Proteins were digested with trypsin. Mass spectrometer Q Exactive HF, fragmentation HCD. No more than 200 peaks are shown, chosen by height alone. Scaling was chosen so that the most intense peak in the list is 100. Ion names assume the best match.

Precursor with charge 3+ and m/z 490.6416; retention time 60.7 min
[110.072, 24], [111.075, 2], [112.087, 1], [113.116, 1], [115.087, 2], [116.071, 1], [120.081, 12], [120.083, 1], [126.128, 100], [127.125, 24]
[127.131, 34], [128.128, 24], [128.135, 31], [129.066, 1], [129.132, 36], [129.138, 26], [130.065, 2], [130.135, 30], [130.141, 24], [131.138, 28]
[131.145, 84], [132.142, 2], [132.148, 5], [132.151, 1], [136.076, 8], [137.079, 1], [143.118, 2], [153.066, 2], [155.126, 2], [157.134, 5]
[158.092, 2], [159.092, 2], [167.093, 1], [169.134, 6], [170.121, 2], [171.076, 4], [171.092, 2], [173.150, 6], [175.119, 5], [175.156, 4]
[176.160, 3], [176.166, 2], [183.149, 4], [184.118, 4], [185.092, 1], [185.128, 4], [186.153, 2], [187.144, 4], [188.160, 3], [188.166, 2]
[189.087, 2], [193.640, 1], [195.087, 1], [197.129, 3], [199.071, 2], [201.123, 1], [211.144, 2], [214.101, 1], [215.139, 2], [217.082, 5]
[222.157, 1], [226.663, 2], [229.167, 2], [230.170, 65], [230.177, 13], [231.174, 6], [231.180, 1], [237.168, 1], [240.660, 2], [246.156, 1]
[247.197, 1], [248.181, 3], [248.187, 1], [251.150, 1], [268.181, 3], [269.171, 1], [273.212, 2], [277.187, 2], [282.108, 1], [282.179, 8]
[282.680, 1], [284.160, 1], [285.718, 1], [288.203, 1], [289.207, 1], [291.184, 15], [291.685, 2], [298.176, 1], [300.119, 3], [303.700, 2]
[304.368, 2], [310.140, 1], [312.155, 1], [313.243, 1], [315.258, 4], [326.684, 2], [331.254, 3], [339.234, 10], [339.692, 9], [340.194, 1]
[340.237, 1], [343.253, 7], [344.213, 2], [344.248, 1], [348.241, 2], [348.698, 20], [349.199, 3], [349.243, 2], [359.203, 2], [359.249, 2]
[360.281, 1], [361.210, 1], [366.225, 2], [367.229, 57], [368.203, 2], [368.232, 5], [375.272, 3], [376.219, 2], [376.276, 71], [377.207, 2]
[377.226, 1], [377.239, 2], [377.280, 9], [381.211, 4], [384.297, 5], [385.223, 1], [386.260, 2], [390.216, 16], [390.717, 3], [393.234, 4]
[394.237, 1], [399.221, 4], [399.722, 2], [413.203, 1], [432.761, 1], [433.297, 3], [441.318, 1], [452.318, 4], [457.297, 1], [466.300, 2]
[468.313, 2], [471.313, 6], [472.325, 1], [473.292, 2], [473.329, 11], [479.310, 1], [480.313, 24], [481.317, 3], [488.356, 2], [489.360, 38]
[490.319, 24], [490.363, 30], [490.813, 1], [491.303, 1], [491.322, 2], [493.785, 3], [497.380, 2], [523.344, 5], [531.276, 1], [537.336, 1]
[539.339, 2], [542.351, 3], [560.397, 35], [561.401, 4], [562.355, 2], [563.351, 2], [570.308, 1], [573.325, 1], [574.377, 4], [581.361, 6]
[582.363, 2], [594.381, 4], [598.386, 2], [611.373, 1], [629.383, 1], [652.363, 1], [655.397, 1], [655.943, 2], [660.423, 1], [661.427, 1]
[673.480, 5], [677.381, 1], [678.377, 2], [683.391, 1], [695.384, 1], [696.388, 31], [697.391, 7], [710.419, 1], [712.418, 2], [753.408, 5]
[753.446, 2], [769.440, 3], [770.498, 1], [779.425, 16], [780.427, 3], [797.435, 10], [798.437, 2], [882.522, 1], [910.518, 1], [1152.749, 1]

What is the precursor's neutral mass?
The neutral mass is 1468.903 Da, from (m/z − 1.00728) × 3.

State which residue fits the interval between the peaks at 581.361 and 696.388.
A residue mass of 115.027, that of aspartate (D), matches the observed gap of 115.027.

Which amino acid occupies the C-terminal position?
Lysine (K).

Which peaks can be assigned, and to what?
y1 = 376.28, y3 = 560.40, y4 = 673.48, b1 = 367.23, b1^2 = 184.12, b2 = 480.31, b2^2 = 240.66, b3 = 581.36, b3^2 = 291.18, b4 = 696.39, b4^2 = 348.70, b5 = 797.44, b5^2 = 399.22, b6 = 910.52, y1-17 = 359.25, b3-18 = 563.35, b3-18^2 = 282.18, b4-18 = 678.38, b4-18^2 = 339.69, b5-18 = 779.43, b5-18^2 = 390.22, a1 = 339.23, a2 = 452.32, a5 = 769.44, a6 = 882.52, internal LA-28 = 157.13, internal LA = 185.13, internal IT-28 = 187.14, internal TD-28 = 189.09, internal IT-18 = 197.13, internal TD-18 = 199.07, internal IT = 215.14, internal TD = 217.08, imm H = 110.07, intact tag = 230.17, reporter = 126.13, reporter = 127.13, reporter = 127.13, reporter = 128.13, reporter = 128.14, reporter = 129.13, reporter = 129.14, reporter = 130.14, reporter = 130.14, reporter = 131.14, reporter = 131.15, imm H isotope = 111.08, reporter isotope = 132.14, reporter isotope = 132.15, intact tag isotope = 231.17, b3-18^2 isotope = 282.68, b3^2 isotope = 291.69, b4-18^2 isotope = 340.19, a1 isotope = 340.24, b4^2 isotope = 349.20, b1 isotope = 368.23, b5-18^2 isotope = 390.72, b5^2 isotope = 399.72, b2 isotope = 481.32, y3 isotope = 561.40, b3 isotope = 582.36, b4 isotope = 697.39, b5-18 isotope = 780.43, b5 isotope = 798.44

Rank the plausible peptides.
[TMT6plex]-HITDTLALK[TMT6plex] (high, 99%)